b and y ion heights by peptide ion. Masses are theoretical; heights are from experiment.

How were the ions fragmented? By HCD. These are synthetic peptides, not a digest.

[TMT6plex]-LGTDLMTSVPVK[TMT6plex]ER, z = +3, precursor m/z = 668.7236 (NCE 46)
175.1190(28) y1;
304.1616(3) y2;
331.2133(1) y3²⁺;
343.2543(15) b1;
400.2757(7) b2;
429.2740(6) y5²⁺;
478.8082(2) y6²⁺;
501.3234(7) b3;
616.3503(100) b4;
638.3682(1) y9²⁺;
661.4194(3) y3;
729.4344(31) b5;
760.4879(2) y4;
857.5406(24) y5;
860.4749(10) b6;
956.6090(3) y6;
961.5226(3) b7;
1043.6411(5) y7;
1048.5546(2) b8;
1144.6887(5) y8;
1275.7292(3) y9;
1388.8132(1) y10

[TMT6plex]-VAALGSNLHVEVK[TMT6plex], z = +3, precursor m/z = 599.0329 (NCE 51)
329.2386(43) b1;
376.2757(42) y1;
400.2757(61) b2;
471.3128(100) b3;
475.3441(21) y2;
584.3969(34) b4;
604.3867(22) y3;
641.4184(36) b5;
703.4551(14) y4;
728.4504(24) b6;
840.5141(2) y5;
842.4933(31) b7;
955.5774(3) b8

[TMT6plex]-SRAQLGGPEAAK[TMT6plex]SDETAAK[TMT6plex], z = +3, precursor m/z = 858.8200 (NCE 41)
376.2757(100) y1;
447.3128(44) y2;
518.3500(20) y3;
563.3143(32) b9²⁺;
619.3976(34) y4;
654.3822(16) y8²⁺;
672.3990(14) b4;
689.9008(14) y9²⁺;
725.4193(23) y10²⁺;
748.4402(59) y5;
812.9804(18) b12²⁺;
838.4670(15) y12²⁺;
842.5046(14) b6;
863.4672(16) y6;
899.5260(20) b7;
914.0099(87) b14²⁺;
950.4992(31) y7;
978.5312(16) b15²⁺;
1125.6213(28) b9

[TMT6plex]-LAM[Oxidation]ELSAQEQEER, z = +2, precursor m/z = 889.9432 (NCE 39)
175.1190(78) y1;
304.1616(62) y2;
343.2543(100) b1;
414.2914(72) b2;
433.2041(6) y3;
561.2627(38) y4;
803.4534(6) b5;
818.3639(6) y6;
889.4010(19) y7;
961.5226(3) b7;
976.4330(25) y8;
1089.5171(28) y9;
1218.5597(19) y10

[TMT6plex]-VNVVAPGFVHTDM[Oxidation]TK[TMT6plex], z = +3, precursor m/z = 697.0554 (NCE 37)
329.2386(14) b1;
376.2757(26) y1;
443.2816(18) b2;
477.3234(17) y2;
489.2498(18) y6²⁺;
538.7840(2) y7²⁺;
542.3500(42) b3;
624.3588(10) y3;
625.3664(11) b10²⁺;
641.4184(63) b4;
675.8902(5) b11²⁺;
689.3553(5) y10²⁺;
712.4555(100) b5;
724.8739(3) y11²⁺;
733.4037(6) b12²⁺;
739.3857(12) y4;
809.5082(1) b6;
840.4334(19) y5;
866.5297(32) b7;
977.4924(8) y6;
1013.5981(38) b8;
1076.5608(1) y7;
1112.6665(29) b9;
1377.7034(2) y10

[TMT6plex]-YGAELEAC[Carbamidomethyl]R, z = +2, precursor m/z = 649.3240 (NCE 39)
175.1190(60) y1;
335.1496(9) y2;
393.2336(30) b1;
406.1867(67) y3;
450.2550(17) b2;
521.2921(22) b3;
535.2293(8) y4;
648.3134(34) y5;
650.3347(100) b4;
763.4188(43) b5;
777.3560(8) y6;
848.3931(6) y7;
892.4614(68) b6;
905.4146(45) y8;
963.4985(23) b7

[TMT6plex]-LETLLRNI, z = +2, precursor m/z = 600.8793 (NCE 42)
132.1019(5) y1;
246.1448(9) y2;
343.2543(35) b1;
402.2459(12) y3;
472.2969(47) b2;
478.3105(42) b6²⁺;
515.3300(9) y4;
535.3320(12) b7²⁺;
573.3445(91) b3;
628.4141(7) y5;
686.4286(100) b4;
729.4617(26) y6;
799.5127(37) b5;
858.5043(28) y7

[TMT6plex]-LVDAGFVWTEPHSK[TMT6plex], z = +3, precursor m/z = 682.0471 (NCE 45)
300.6870(23) y3²⁺;
343.2543(35) b1;
349.2133(5) y4²⁺;
376.2757(30) y1;
442.3227(20) b2;
463.3078(94) y2;
557.3496(69) b3;
600.3667(28) y3;
628.3867(25) b4;
685.4082(100) b5;
697.4194(30) y4;
832.4766(64) b6;
927.5097(2) y6;
931.5450(18) b7

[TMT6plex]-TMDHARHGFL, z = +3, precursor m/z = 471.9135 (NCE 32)
132.1019(17) y1;
279.1703(10) y2;
331.2179(8) b1;
350.6981(2) y6²⁺;
357.6758(21) b4²⁺;
393.1943(4) b5²⁺;
419.2275(90) y7²⁺;
462.2584(8) b2;
471.2449(24) b6²⁺;
473.2507(5) y4;
539.7743(12) b7²⁺;
568.2850(94) b8²⁺;
577.2853(100) b3;
629.3518(15) y5;
641.8193(34) b9²⁺;
700.3889(32) y6;
714.3442(4) b4;
785.3813(3) b5;
837.4478(3) y7;
941.4824(2) b6;
952.4748(2) y8

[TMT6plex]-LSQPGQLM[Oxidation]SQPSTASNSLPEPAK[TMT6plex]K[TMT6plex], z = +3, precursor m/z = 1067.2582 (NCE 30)
343.2543(8) b1;
376.2757(8) y1;
430.2863(8) b2;
451.3154(28) y4²⁺;
558.3448(38) b3;
564.3631(46) y6²⁺;
620.9051(8) y7²⁺;
655.3976(2) b4;
664.4211(4) y8²⁺;
712.4191(4) b5;
721.4426(4) y9²⁺;
733.5336(4) y2;
764.9586(6) y10²⁺;
800.4772(4) y11²⁺;
840.4777(22) b6;
851.0010(2) y12²⁺;
901.6235(34) y4;
943.0434(26) y14²⁺;
953.5618(18) b7;
1007.0727(2) y15²⁺;
1030.6661(4) y5;
1050.5887(4) y16²⁺;
1100.5972(10) b8;
1127.7189(100) y6;
1180.6484(2) y18²⁺;
1187.6292(6) b9;
1240.8030(8) y7;
1315.6877(42) b10;
1321.7148(6) y21²⁺;
1327.8350(6) y8;
1441.8779(4) y9;
1528.9099(8) y10;
1599.9470(4) y11;
1885.0795(8) y14

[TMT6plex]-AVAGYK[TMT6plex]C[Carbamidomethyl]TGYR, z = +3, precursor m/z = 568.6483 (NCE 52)
175.1190(84) y1;
301.2073(100) b1;
338.1823(6) y2;
395.2037(15) y3;
400.2757(62) b2;
471.3128(36) b3;
496.2514(11) y4;
524.8314(11) b6²⁺;
528.3343(53) b4;
656.2820(7) y5;
691.3976(11) b5

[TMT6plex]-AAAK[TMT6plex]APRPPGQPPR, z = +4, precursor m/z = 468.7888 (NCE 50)
175.1190(100) y1;
272.1717(23) y2;
301.2073(49) b1;
326.1823(12) y6²⁺;
369.2245(59) y3;
372.2444(72) b2;
374.7086(10) y7²⁺;
375.5817(10) b7³⁺;
400.7733(83) b4²⁺;
407.9326(12) b8³⁺;
436.2919(46) b5²⁺;
443.2816(49) b3;
459.2906(4) b10³⁺;
484.8183(7) b6²⁺;
536.8041(4) y10²⁺;
554.3045(17) y5;
651.3573(64) y6;
748.4100(62) y7